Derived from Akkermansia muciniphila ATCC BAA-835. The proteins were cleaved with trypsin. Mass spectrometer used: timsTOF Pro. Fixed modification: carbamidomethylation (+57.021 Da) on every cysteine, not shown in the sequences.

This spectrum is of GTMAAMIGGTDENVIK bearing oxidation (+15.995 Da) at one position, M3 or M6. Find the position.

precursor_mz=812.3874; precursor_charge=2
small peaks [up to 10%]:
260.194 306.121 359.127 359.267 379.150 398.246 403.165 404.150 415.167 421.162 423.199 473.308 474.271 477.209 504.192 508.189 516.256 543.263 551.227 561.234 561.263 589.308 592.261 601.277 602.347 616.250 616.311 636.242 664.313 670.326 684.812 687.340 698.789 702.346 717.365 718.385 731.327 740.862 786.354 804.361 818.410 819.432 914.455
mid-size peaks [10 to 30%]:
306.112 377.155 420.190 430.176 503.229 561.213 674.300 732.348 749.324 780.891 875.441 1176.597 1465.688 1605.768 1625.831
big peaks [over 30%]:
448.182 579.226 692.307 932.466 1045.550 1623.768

There is a fit between b3 at 306.112, b5 at 448.182 and y11 at 1176.597 and M3, and none between b3 at 306.112, b5 at 448.182 and y11 at 1176.597 and M6. Position of the modification: M3. Written out: GTM[Oxidation]AAMIGGTDENVIK.

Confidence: 99%
Assigned peaks:
260.194 y2
306.112 b3
359.267 y3
377.155 b4
420.190 a5
430.176 b5-H2O
448.182 b5
473.308 y4
551.227 a6
561.213 b6-H2O
579.226 b6
602.347 y5
664.313 a7
674.300 b7-H2O
692.307 b7
717.365 y6
731.327 b8-H2O
749.324 b8
818.410 y7
875.441 y8
914.455 y9-H2O
932.466 y9
1045.550 y10
1176.597 y11
1465.688 y14
1623.768 parent